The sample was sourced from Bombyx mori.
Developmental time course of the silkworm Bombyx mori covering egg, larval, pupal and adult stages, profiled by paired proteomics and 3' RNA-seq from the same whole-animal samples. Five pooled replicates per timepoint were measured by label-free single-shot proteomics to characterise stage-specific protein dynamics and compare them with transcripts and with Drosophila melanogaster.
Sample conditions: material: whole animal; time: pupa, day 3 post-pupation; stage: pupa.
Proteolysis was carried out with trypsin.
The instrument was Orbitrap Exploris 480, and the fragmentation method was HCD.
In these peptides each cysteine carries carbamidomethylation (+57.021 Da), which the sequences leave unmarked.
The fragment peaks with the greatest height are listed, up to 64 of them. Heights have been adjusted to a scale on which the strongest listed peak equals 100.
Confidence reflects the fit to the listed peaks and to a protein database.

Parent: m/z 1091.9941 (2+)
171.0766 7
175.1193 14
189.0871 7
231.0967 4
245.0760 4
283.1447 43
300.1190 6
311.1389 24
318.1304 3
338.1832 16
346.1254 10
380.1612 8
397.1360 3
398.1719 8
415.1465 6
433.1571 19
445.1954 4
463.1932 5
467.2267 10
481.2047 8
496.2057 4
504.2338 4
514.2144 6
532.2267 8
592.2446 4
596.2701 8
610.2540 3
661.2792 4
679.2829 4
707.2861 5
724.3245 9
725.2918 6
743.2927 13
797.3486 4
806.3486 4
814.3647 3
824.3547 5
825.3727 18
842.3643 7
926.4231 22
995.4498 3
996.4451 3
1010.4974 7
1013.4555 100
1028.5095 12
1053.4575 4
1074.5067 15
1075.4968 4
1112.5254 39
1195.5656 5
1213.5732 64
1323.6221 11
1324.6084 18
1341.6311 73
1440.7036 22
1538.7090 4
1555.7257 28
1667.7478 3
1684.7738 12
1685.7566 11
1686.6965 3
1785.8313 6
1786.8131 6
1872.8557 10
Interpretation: FYSTEDVQTVSTTQEEYR
Probability: 99%
Calculated monoisotopic mass: 2181.9702 Da | Precursor error: +1.6 ppm | Intensity explained: 85% | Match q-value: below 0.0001 | Measured neutral mass: 2181.974 Da | Stretches of unproven order: F1-Y2
Peak annotations:
1013.4555,y8
1341.6311,y11
1213.5732,y10
283.1447,a2
1112.5254,y9
1555.7257,y13
311.1389,b2
1440.7036,y12
926.4231,y7
433.1571,int. STED
825.3727,y6
1324.6084,y11-NH3
338.1832,y2
175.1193,y1
743.2927,b6
1684.7738,y14
1323.6221,y11-H2O
467.2267,y3
1872.8557,y16
346.1254,int. TED
724.3245,y5
398.1719,b3
596.2701,y4
481.2047,b4-H2O
380.1612,b3-H2O
189.0871,int. ST
842.3643,b7
171.0766,int. ST-H2O
300.1190,int. STE-H2O
1785.8313,y15
824.3547,b7-H2O
1195.5656,y10-H2O
445.1954,int. TEDV
231.0967,int. TE
1538.7090,y13-NH3
245.0760,int. ED
1053.4575,b9-H2O
996.4451,y8-H2O 13C
1667.7478,y14-NH3
318.1304,int. STE
995.4498,y8-H2O
610.2540,b5-H2O
814.3647,a7